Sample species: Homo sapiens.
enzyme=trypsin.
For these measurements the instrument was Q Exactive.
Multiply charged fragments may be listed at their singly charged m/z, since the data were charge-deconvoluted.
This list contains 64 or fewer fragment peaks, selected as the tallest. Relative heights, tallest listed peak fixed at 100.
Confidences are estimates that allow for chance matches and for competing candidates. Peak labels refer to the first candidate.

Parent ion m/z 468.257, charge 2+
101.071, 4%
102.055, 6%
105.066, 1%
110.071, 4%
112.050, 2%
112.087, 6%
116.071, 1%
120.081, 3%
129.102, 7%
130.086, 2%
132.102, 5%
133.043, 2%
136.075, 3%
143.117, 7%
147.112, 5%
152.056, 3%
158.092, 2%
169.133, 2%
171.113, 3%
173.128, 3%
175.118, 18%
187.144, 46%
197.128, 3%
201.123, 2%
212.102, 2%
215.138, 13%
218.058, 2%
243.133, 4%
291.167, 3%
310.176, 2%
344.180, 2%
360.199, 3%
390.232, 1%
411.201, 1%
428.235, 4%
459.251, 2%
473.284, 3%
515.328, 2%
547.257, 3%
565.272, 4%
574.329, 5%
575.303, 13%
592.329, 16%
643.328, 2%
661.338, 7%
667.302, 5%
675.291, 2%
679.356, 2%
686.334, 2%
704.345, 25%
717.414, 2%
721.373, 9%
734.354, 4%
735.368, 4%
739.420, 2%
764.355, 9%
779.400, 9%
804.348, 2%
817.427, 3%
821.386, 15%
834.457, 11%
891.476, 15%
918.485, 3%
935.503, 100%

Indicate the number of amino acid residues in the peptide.
A total of 7 residues.

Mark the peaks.
y1	175.118
y4	592.329
y5	721.373
y6	834.457
b2	215.138
b3	344.180
y1-NH3	158.092
y3-NH3	428.235
y4-NH3	575.303
y5-NH3	704.345
y6-NH3	817.427
b2-H2O	197.128
a2	187.144
parent-H2O 2+	459.251
parent	935.503
int EFNR	547.257
E immonium	102.055
R-NH3 immonium	112.087
F immonium	120.081

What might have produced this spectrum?
TLEFNRR [very likely]

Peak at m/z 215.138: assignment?
Ion b2 is the peak at m/z 215.138: the first 2 residues (TL), charge 1+.

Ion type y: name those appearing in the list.
y1, y4, y5 and y6.